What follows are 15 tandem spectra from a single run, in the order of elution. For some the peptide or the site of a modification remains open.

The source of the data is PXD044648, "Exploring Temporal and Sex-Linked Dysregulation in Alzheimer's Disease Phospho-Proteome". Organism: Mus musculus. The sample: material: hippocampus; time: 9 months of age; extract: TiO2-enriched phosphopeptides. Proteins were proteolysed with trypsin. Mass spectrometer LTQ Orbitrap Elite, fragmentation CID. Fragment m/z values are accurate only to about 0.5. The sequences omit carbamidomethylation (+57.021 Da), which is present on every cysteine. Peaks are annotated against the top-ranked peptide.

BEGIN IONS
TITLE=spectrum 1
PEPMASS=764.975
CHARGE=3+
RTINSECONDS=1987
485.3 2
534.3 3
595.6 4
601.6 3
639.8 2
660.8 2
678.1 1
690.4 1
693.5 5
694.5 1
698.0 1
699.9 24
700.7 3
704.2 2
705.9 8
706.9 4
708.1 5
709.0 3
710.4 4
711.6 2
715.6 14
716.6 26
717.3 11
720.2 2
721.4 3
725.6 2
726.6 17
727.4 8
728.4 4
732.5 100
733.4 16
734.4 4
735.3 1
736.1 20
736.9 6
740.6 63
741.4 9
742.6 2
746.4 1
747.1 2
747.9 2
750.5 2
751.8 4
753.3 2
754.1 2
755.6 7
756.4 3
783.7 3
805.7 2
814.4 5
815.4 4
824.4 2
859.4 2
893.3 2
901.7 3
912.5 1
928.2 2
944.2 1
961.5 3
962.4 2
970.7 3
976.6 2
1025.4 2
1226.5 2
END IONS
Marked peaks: nothing assigned
Candidate sequences: not identified
Measured neutral mass: 2291.903 Da

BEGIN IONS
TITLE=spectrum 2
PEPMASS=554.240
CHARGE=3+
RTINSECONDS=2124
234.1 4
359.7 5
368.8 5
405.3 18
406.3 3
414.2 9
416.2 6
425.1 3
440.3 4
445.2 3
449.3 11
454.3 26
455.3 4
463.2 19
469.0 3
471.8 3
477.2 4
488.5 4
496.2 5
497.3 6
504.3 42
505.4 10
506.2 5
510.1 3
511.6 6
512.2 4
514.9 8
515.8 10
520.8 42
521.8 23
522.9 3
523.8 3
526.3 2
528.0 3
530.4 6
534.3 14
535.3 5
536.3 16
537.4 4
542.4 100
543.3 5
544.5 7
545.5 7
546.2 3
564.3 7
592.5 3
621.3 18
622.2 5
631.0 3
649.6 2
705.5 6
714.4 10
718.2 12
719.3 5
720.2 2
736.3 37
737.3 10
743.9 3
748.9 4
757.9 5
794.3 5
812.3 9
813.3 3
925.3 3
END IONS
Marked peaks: y2 +SK (234.1), y4 +NE (477.2), y5 +G (534.3), y6 +S (621.3), y7 +D (736.3), y10++ +GSL (497.3), b8 (812.3), b9 +L (925.3), b9++ (463.2), b10++ +D (520.8), b11++ +S (564.3), b9-H3PO4++ (414.2), b9-H2O++ (454.3), b10-H3PO4++ (471.8), b14++ or y14-H2O++ (714.4), y7-H2O or y15-H3PO4++ (718.2), y5 iso1 (535.3), y6 iso1 (622.2), y7 iso1 (737.3), b8 iso1 (813.3)
Candidate sequences:
#1 KSS(ph)PSTGSLDSGNESK: 55%
#2 KSSPS(ph)TGSLDSGNESK: 20%
#3 KS(ph)SPSTGSLDSGNESK: 15%
#4 KSSPST(ph)GSLDSGNESK: 5%
The doubt is over which residue is modified.
Taxon: Mus musculus; Measured neutral mass: 1659.698 Da

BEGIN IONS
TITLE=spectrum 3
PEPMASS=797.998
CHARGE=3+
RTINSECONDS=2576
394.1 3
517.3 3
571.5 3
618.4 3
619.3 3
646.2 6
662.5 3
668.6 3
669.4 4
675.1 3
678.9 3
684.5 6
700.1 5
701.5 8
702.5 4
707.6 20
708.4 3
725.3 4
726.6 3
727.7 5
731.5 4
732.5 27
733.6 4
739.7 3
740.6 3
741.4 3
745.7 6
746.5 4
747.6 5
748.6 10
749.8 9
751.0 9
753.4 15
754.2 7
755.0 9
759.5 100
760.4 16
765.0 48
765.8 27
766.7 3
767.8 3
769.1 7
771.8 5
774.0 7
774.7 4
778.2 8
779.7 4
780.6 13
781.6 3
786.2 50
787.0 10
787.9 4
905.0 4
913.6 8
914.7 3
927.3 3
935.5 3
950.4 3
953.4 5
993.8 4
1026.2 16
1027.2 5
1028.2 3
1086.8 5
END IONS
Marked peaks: y4 (517.3), y5 +T (618.4), y7 +PA (786.2), y8 +S(ph) (953.4), y14++ (759.5), y18++ (913.6), y21++ +PGA (1026.2), b17-H3PO4++ (755.0), prec-H3PO4+++ (765.0), y7 iso1 (787.0)
Candidate sequences:
#1 SSS(ph)PGAGGGHSTSTSTS(ph)PATTLQR: 40%
#2 S(ph)SSPGAGGGHSTSTSTS(ph)PATTLQR: 30%
#3 SS(ph)SPGAGGGHSTSTSTS(ph)PATTLQR: 10%
#4 none of these: 20%
The doubt is over which residue is modified.
Measured neutral mass: 2390.972 Da

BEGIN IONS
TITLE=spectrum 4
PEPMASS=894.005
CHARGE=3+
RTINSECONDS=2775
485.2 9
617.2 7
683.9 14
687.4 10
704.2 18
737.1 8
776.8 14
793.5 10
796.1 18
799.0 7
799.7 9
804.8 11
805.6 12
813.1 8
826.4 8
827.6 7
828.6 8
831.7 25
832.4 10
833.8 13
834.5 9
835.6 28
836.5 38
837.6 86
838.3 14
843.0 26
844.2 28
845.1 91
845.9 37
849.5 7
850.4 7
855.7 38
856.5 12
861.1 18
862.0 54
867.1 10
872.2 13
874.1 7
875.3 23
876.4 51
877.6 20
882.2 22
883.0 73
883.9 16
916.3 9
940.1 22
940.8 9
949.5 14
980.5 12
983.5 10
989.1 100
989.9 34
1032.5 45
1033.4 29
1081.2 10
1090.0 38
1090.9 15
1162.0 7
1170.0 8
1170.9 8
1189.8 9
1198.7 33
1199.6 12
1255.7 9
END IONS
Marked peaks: y12++ (683.9), y14++ +AD (776.8), y15++ +D (834.5), y16++ +P (883.0), y17++ +D (940.8), y19++ +SP (1032.5), y20++ +D (1090.0), y21++ +C (1170.0), y22++ +G (1198.7), y23++ +N (1255.7), y24+++ +L (875.3), b6 (617.2), b9 +SPD (916.3), y16-H2O++ (874.1), y19-H3PO4++ (983.5), b5-NH3 (485.2), y6-NH3 or b7-NH3 (687.4), y6 or b7 (704.2), b19-H3PO4++ or y18-H3PO4++ (940.1), y18++ or b19++ (989.1)
Candidate sequences:
#1 GLNGCDSPDPDADDSVGHS(ph)PESEDK: 60%
#2 GLNGCDSPDPDADDS(ph)VGHSPESEDK: 20%
#3 GLNGCDSPDPDADDSVGHSPES(ph)EDK: 15%
The doubt is over which residue is modified.
Taxon: Mus musculus; Measured neutral mass: 2678.993 Da

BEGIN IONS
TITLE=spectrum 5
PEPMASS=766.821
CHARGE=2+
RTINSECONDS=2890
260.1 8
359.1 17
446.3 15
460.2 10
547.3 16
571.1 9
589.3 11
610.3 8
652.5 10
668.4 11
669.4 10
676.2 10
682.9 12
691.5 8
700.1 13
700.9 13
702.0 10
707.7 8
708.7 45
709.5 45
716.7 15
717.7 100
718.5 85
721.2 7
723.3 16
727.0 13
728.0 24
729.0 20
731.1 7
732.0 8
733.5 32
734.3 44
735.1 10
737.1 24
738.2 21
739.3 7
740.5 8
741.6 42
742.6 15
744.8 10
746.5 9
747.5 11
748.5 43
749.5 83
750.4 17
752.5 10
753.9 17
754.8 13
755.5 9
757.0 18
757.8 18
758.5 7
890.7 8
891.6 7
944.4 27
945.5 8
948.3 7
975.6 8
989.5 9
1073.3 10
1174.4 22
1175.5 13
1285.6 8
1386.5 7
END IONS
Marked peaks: y2 +LK (260.1), y4 +SV (446.3), y5 +T (547.3), y8 +S(ph)TE (944.4), y9 +E (1073.3), y11++ +ET (652.5), b3 +NDE (359.1), b4 +T (460.2), b5 +E (589.3), b12 (1386.5), y9-H3PO4 (975.6), y11-H2O (1285.6), y12-H2O++ (700.9), b5-H2O (571.1), b9-H3PO4 (989.5), y10 or b10 (1174.4), prec-H3PO4++ (717.7), prec-H2O++ (757.8), y8 iso1 (945.5)
Candidate sequences:
#1 NDETES(ph)TETSVLK: 95%
PTMs: phosphorylation on S6; Monoisotopic mass: 1531.6291 Da; Matched intensity: 28%; Taxon: Mus musculus; Measured neutral mass: 1531.627 Da

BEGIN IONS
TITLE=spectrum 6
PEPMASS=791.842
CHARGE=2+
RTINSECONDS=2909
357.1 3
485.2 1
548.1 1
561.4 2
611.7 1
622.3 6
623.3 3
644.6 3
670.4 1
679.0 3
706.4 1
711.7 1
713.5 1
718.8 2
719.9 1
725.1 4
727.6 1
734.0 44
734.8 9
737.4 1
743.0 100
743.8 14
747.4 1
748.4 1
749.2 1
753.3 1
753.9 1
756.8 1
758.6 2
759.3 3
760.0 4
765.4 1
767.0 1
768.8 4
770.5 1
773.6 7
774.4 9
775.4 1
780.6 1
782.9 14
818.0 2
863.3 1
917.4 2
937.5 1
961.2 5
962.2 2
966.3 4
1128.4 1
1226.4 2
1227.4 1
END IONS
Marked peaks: y3 +PLK (357.1), y5 +HK (622.3), b8 (961.2), b12++ (718.8), b5-H3PO4 (548.1), b8-H3PO4 (863.3), b10-H3PO4 (1128.4), prec-H3PO4++ (743.0), prec-H2O++ (782.9), y5 iso1 (623.3), b8 iso1 (962.2)
Candidate sequences:
#1 SFES(ph)DAEDHKPLK: 65%
#2 S(ph)FESDAEDHKPLK: 35%
The doubt is over which residue is modified.
Taxon: Mus musculus; Measured neutral mass: 1581.669 Da

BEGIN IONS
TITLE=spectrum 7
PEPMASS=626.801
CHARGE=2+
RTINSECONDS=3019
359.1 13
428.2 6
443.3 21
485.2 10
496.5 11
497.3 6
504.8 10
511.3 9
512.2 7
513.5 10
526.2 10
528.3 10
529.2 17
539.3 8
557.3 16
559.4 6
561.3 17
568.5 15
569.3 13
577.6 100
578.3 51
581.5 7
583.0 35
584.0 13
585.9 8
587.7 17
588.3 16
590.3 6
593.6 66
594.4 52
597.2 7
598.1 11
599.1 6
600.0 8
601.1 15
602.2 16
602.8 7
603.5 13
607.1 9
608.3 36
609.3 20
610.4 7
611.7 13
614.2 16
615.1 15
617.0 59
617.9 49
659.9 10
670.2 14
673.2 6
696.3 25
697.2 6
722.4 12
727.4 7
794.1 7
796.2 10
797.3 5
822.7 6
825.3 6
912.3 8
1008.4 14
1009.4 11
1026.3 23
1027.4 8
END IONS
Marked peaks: y3 +PSR (359.1), y4 +S(ph) (526.2), y5 +G (583.0), y6 +L (696.3), y7 +E (825.3), y8 +S (912.3), y9 +N (1026.3), b5 (557.3), b6 +L (670.2), y5-H3PO4 (485.2), y6-H3PO4 (598.1), y9-H2O (1008.4), b5-H2O (539.3), b8-H3PO4 (796.2), prec-H3PO4++ (577.6), y5 iso1 (584.0), y6-H3PO4 iso1 (599.1), y6 iso1 (697.2), b8-H3PO4 iso1 (797.3), y9-H2O iso1 (1009.4), y9 iso1 (1027.4)
Candidate sequences:
#1 LINSELGS(ph)PSR: 95%
PTMs: phosphorylation on S8; Monoisotopic mass: 1251.5860 Da; Matched intensity: 33%; Taxon: Mus musculus; Measured neutral mass: 1251.587 Da

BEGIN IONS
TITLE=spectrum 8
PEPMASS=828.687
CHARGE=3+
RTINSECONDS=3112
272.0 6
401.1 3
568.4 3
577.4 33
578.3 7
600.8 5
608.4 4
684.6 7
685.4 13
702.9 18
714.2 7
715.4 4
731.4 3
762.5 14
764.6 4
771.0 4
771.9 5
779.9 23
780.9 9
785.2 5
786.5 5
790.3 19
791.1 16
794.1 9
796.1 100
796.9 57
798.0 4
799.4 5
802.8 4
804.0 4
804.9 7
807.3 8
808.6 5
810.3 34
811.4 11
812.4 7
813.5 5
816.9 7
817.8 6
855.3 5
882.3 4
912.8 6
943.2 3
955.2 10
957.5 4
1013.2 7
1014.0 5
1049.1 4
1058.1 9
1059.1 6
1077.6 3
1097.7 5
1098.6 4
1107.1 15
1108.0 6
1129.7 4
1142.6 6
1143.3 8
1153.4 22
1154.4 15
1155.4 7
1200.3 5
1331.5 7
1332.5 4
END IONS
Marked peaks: y3 +EPR (401.1), y10 (1153.4), y10++ (577.4), b11 (1331.5), b13++ +PN (771.9), b19++ (1107.1), y20-H3PO4++ (1129.7), b19-H3PO4++ (1058.1), prec-H3PO4+++ (796.1), y10 iso1 (1154.4), b11 iso1 (1332.5)
Candidate sequences:
#1 KYS(ph)NSDNVETIPNSGHMEEPR: 60%
#2 KYSNS(ph)DNVETIPNSGHMEEPR: 35%
The doubt is over which residue is modified.
Taxon: Mus musculus; Measured neutral mass: 2483.039 Da

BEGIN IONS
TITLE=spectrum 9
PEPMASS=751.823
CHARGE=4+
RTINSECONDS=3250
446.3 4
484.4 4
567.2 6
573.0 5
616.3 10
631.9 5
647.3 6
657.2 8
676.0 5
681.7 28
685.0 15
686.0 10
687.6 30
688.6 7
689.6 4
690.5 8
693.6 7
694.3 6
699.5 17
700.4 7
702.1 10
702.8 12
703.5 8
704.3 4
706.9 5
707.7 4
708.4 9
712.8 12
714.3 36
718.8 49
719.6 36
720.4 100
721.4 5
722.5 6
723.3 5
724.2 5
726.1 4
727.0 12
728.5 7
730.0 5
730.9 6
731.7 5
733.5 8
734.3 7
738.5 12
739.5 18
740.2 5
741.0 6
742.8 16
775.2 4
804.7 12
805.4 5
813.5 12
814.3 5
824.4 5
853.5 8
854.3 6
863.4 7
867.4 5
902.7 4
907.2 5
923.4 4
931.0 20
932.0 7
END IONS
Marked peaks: y6 (647.3), y8 +SE (863.4), y16++ (813.5), b12++ (690.5), b17++ (931.0), b16-H3PO4++ or b25-H3PO4+++ (853.5)
Candidate sequences:
#1 LDVS(ph)HSDTEESVTDHAGPPSSELQGSDK: 30%
#2 LDVSHS(ph)DTEESVTDHAGPPSSELQGSDK: 25%
#3 LDVSHSDTEES(ph)VTDHAGPPSSELQGSDK: 15%
#4 LDVSHSDT(ph)EESVTDHAGPPSSELQGSDK: 10%
#5 none of these: 20%
The doubt is over which residue is modified.
Taxon: Mus musculus; Measured neutral mass: 3003.263 Da

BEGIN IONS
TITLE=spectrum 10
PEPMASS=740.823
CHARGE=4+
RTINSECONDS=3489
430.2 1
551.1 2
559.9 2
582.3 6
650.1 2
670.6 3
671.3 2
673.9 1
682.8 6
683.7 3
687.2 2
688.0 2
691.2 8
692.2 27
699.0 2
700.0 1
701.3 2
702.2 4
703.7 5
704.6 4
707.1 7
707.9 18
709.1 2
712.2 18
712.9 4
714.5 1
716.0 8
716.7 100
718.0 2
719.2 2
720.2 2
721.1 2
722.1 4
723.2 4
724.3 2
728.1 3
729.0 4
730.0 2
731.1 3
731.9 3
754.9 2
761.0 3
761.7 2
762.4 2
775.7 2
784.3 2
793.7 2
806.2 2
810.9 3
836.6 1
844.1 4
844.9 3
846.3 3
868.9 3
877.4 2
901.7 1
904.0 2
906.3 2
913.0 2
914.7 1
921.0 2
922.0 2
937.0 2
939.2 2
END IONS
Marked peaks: y6 (582.3), y15++ (810.9), prec-H3PO4++++ (716.7)
Candidate sequences:
#1 KES(ph)LSESRDLDGS(ph)YDQLTGHPPGPSK: 25%
#2 KESLS(ph)ESRDLDGS(ph)YDQLTGHPPGPSK: 20%
#3 KESLSES(ph)RDLDGS(ph)YDQLTGHPPGPSK: 20%
#4 none of these: 35%
The doubt is over which residue is modified.
Measured neutral mass: 2959.263 Da

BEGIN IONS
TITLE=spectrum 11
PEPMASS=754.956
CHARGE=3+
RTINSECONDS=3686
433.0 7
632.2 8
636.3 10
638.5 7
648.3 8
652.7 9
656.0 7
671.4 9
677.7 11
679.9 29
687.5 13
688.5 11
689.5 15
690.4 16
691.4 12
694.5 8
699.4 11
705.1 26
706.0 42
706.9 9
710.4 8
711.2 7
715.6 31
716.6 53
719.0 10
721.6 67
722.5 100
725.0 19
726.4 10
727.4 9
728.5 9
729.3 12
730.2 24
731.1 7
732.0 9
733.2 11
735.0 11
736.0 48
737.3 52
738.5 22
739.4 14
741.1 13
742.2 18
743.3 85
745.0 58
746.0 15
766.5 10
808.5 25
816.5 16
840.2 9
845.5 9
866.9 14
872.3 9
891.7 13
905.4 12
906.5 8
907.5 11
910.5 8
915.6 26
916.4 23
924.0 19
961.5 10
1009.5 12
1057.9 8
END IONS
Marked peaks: y11++ (679.9), y12++ +L (736.0), y14++ +SG (808.5), b4 (433.0), b6 +SQ (648.3), b9 +SGL (905.4), b14-H2O++ or y6-NH3 (743.3), y15++ or y7-NH3 (872.3), prec-H3PO4+++ (722.5), b9 iso1 (906.5)
Candidate sequences:
#1 GDM(ox)ISQSGLS(ph)NSTESLDS(ph)MK: 25%
#2 GDM(ox)ISQSGLS(ph)NSTES(ph)LDSMK: 15%
#3 GDM(ox)ISQSGLSNS(ph)TESLDS(ph)MK: 15%
#4 GDM(ox)ISQSGLSNSTES(ph)LDS(ph)MK: 10%
#5 none of these: 35%
The doubt is over which residue is modified.
Measured neutral mass: 2261.846 Da

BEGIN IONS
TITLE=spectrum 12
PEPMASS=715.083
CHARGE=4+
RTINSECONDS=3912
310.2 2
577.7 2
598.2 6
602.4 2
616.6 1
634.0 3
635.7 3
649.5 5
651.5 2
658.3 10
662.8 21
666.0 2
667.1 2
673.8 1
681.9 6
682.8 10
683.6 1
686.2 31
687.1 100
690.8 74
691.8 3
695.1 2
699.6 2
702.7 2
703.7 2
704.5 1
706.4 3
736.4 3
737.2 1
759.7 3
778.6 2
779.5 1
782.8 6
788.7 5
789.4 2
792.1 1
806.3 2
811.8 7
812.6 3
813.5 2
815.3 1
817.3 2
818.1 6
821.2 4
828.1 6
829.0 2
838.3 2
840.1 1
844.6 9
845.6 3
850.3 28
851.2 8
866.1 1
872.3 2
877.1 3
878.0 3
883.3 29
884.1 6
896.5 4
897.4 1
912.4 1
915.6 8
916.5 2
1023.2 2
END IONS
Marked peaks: y13++ (828.1), y14++ +H (896.5), y21+++ (850.3), y22+++ +V (883.3), b18+++ (682.8), prec-H3PO4++++ (690.8)
Candidate sequences:
#1 LPVS(ph)SSTSNLHVDREQDVITCYEK: 35%
#2 LPVSS(ph)STSNLHVDREQDVITCYEK: 25%
#3 LPVSSS(ph)TSNLHVDREQDVITCYEK: 20%
#4 LPVSSSTS(ph)NLHVDREQDVITCYEK: 10%
The doubt is over which residue is modified.
Taxon: Mus musculus; Measured neutral mass: 2856.303 Da

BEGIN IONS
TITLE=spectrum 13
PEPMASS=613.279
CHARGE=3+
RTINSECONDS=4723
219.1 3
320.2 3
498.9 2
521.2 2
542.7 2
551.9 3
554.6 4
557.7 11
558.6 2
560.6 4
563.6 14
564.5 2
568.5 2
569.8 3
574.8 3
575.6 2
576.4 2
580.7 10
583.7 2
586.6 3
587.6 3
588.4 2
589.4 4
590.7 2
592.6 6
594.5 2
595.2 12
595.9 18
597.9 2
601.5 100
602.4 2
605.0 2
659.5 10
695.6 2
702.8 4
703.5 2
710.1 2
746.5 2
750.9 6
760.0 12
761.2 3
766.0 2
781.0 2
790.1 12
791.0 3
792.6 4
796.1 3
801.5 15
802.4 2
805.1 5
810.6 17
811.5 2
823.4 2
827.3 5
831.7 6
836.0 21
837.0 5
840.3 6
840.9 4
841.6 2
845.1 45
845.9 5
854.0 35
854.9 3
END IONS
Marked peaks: y2 +SL (219.1), y3 +T (320.2), y12++ (659.5), y13++ +S (702.8), y14++ +S (746.5), y15++ +S (790.1), b6 (521.2), b12++ (595.2), b15++ +SLE (760.0), b16++ +T (810.6), b17++ +S (854.0), b16-H2O++ (801.5), b17-H3PO4++ (805.1), b17-H2O++ (845.1), prec-H3PO4+++ (580.7)
Candidate sequences:
#1 SATSSSPGS(ph)PLHSLETSL: 65%
#2 SATSSSPGS(ph)PIHSLETSL: 25%
I/L variants: identical fragment masses.
Measured neutral mass: 1836.815 Da

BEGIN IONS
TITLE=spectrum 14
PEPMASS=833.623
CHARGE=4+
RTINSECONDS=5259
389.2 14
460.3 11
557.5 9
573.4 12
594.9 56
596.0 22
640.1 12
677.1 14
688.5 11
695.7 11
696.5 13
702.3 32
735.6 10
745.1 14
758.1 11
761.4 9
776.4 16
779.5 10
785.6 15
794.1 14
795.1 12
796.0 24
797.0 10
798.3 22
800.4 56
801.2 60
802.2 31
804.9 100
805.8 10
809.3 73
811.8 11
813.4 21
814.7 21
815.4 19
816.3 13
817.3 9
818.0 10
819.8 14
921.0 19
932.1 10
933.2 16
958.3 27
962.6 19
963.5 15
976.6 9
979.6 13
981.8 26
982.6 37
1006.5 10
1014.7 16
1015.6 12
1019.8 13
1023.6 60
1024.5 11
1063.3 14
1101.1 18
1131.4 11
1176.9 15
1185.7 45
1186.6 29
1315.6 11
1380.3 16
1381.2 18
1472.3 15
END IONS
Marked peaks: y3 +LEK (389.2), y4 +A (460.3), y5 +L (573.4), y6 +E (702.3), y8 +ME (962.6), y10++ +PE (594.9), y18++ (1101.1), b10 (1131.4), b12++ +PF (688.5), b13++ +L (745.1), b17++ (981.8), b20++ +T(ph)PE (1185.7), b22++ +ME (1315.6), b23++ +E (1380.3), y7-H2O (813.4), b15-H3PO4++ (818.0), b17-H3PO4++ (933.2), b18-H3PO4++ (1023.6), y13++ or b14-H2O++ (800.4), b25++ or y25-H2O++ (1472.3), prec-H3PO4++++ (809.3), y8 iso1 (963.5)
Candidate sequences:
#1 KLES(ph)PPPSTNPFLEDETT(ph)PEMEELALEK: 65%
#2 KLESPPPS(ph)TNPFLEDETT(ph)PEMEELALEK: 15%
#3 KLESPPPST(ph)NPFLEDETT(ph)PEMEELALEK: 10%
The doubt is over which residue is modified.
Taxon: Mus musculus; Measured neutral mass: 3330.463 Da

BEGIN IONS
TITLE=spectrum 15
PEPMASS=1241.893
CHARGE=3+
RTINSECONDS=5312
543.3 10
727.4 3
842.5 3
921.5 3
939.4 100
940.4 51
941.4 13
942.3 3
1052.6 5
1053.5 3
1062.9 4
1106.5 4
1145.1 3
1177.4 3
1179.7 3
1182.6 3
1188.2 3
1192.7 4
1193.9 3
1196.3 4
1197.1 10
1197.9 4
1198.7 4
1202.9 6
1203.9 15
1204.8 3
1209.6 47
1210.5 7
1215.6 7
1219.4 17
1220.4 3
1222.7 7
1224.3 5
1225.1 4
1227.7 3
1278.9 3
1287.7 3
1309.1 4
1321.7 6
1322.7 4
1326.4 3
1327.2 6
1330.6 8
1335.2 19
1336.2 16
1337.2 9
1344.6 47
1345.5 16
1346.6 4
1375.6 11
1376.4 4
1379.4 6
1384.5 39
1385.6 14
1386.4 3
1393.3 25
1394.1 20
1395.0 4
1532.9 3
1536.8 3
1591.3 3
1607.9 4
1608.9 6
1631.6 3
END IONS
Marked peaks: y5 (543.3), y8 +PTT (842.5), y9 +P (939.4), y10 +L (1052.6), y11 +Y (1215.6), y12 +D (1330.6), y15 +EGD (1631.6), b11 (1106.5), b12 +L (1219.4), b23++ (1197.1), b26++ +DYL (1393.3), y7-H2O (727.4), y9-H2O (921.5), y23-H3PO4++ (1203.9), b21-H3PO4++ (1062.9), b25-H3PO4++ (1287.7), b26-H2O++ or b26-NH3++ (1384.5), prec-H3PO4+++ (1209.6), y9 iso1 (940.4), y10 iso1 (1053.5), b12 iso1 (1220.4)
Candidate sequences:
#1 GHDLSPLASDILTNTS(ph)GSMDEGDDYLPPTTPAVEK: 30%
#2 GHDLSPLASDILTNTSGS(ph)MDEGDDYLPPTTPAVEK: 30%
#3 GHDLSPLASDILTNT(ph)SGSMDEGDDYLPPTTPAVEK: 15%
#4 GHDLSPLASDILT(ph)NTSGSMDEGDDYLPPTTPAVEK: 10%
#5 none of these: 15%
The doubt is over which residue is modified.
Taxon: Mus musculus; Measured neutral mass: 3722.657 Da